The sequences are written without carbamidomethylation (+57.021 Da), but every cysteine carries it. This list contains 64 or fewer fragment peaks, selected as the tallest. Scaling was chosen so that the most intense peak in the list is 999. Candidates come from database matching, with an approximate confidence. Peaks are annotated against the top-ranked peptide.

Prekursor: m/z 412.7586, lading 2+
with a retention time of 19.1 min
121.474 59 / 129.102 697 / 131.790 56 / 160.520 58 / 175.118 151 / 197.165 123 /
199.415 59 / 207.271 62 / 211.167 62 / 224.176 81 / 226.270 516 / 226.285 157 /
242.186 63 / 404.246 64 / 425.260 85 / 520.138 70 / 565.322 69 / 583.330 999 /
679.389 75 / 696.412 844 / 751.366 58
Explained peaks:
y1: 175.118
b2-H2O: 224.176
b2: 242.186
precursor-NH3++: 404.246
y3: 425.260
y5-H2O: 565.322
y5: 583.330
y6-NH3: 679.389
y6: 696.412
Interpretation: KLGTHIR
Posterior probability: 99%
Modifications: none
Calculated mass: 823.5028 Da
Precursor error: -0.2 ppm
Intensity explained: 55%
Backbone bonds with an ion: 4 of 6
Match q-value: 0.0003
Species: Chlamydomonas reinhardtii
Measured neutral mass: 823.503 Da
Order taken from the database: G3-T4, H5-I6

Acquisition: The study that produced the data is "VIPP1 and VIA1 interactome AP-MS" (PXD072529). Organisms in this study: Synechocystis sp. PCC 6803 and Chlamydomonas reinhardtii. The sample: extract: co-immunoprecipitation eluate, in-gel trypsin digest. The protease used was trypsin. The experiment used HCD for fragmentation.